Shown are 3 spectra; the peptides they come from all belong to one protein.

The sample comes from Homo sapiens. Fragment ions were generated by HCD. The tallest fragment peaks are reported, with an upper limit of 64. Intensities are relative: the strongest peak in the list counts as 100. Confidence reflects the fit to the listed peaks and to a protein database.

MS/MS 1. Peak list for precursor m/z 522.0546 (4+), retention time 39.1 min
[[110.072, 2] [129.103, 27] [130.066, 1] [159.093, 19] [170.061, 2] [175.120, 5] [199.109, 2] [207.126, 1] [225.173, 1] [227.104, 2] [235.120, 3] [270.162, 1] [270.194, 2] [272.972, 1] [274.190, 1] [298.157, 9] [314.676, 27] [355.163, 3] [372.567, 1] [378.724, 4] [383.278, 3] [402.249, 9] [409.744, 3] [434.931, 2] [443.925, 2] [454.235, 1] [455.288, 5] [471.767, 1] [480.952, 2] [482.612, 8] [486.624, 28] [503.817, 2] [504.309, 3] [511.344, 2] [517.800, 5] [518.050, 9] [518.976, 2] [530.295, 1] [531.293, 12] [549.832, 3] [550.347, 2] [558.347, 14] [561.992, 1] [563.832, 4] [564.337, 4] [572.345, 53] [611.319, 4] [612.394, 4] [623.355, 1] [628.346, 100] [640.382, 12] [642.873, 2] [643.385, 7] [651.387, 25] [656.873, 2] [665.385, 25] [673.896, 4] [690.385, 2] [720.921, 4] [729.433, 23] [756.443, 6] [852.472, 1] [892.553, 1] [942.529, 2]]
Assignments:
175.120 y1 +R
274.190 y2 +V
402.249 y3 +Q
531.293 y4 +E
628.346 y5 +P
314.676 y5(2+)
756.443 y6 +K
378.724 y6(2+)
942.529 y7 +W
471.767 y7(2+)
482.612 y11(3+)
270.194 b2 +RL
383.278 b3 +I
511.344 b4 +Q
640.382 b5 +E
455.288 b7(2+) +LR
503.817 b8(2+) +P
572.345 b9(2+) +H
665.385 b10(2+) +W
443.925 b10(3+)
729.433 b11(2+) +K
486.624 b11(3+)
518.976 b12(3+) +P
561.992 b13(3+) +E
611.319 y5-17
623.355 b5-17
563.832 b9-17(2+)
656.873 b10-17(2+)
720.921 b11-17(2+)
517.800 parent-17(4+)
199.109 int(PE-28)
207.126 int(PH-28)
227.104 int(PE)
235.120 int(PH)
355.163 int(PEQ)
454.235 int(PEQV)
504.309 int(LRPH)
110.072 Imm-H
159.093 Imm-W
518.050 parent-17(4+) 13C
564.337 b9-17(2+) 13C
Candidate sequences: {"RLIQELRPHWKPEQVR": "secure, 99%"}

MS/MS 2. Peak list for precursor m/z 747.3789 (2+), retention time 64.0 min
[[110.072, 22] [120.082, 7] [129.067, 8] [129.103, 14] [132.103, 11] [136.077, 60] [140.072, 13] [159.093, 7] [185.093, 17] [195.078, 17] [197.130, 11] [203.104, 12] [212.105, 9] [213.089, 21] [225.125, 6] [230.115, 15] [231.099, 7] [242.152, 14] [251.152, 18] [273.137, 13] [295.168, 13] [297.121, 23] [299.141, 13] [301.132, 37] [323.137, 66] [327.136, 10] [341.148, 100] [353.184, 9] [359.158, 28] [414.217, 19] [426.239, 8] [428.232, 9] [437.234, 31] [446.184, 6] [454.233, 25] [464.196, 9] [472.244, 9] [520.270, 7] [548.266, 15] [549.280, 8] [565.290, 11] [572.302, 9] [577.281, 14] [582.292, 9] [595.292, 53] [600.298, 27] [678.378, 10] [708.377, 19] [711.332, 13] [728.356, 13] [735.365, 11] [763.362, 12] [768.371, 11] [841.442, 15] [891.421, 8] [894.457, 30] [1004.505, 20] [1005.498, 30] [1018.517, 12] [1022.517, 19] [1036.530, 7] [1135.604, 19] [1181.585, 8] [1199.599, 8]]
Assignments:
132.103 y1 +L
295.168 y2 +Y
595.292 y4 +HY
708.377 y5 +L
894.457 y6 +W
1022.517 y7 +Q
1135.604 y8 +L
231.099 b2 +ET
359.158 b3 +Q
472.244 b4 +L
600.298 b5 +Q
1036.530 b8 +WLH
1199.599 b9 +Y
577.281 y4-18
1005.498 y7-17
213.089 b2-18
341.148 b3-18
454.233 b4-18
582.292 b5-18
768.371 b6-18
1018.517 b8-18
1181.585 b9-18
203.104 a2
212.105 int(TQ-18)
230.115 int(TQ)
242.152 int(QL)
251.152 int(LH)
273.137 int(HY-28)
299.141 int(YY-28)
301.132 int(HY)
327.136 int(YY)
414.217 int(LHY)
428.232 int(LQW)
437.234 int(WLH)
464.196 int(HYY)
565.290 int(QWLH)
110.072 Imm-H
136.077 Imm-Y
159.093 Imm-W
Candidate sequences: {"ETQLQWLHYYL": "secure, 99%"}

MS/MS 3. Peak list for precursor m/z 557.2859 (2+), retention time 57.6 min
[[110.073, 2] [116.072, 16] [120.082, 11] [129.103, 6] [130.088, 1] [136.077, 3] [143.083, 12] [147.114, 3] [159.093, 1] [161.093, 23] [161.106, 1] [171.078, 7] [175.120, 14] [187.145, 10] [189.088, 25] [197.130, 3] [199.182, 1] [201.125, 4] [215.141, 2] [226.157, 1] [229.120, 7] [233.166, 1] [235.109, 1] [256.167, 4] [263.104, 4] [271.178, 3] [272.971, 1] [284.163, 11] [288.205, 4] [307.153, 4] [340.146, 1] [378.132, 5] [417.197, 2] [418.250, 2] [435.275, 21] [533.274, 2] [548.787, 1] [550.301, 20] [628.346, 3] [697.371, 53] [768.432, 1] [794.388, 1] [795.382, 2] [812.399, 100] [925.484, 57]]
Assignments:
175.120 y1 +R
288.205 y2 +L
435.275 y3 +F
550.301 y4 +D
697.371 y5 +F
812.399 y6 +D
925.484 y7 +I
189.088 b2 +ST
417.197 b4 +ID
271.178 y2-17
418.250 y3-17
533.274 y4-17
794.388 y6-18
171.078 b2-18
284.163 b3-18
161.093 a2
187.145 int(TI-28)
197.130 int(TI-18)
201.125 int(ID-28)
215.141 int(TI)
229.120 int(ID)
235.109 int(DF-28)
263.104 int(DF)
378.132 int(DFD)
120.082 Imm-F
Candidate sequences: {"STIDFDFLR": "secure, 99%"}

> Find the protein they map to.
Ethanolamine kinase 2 (ETNK2, Q9NVF9).

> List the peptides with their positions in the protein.
RLIQELRPHWKPEQVR (69-84), ETQLQWLHYYL (303-313), STIDFDFLR (355-363).

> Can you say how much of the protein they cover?
Out of 386 residues, 36; that is 9%.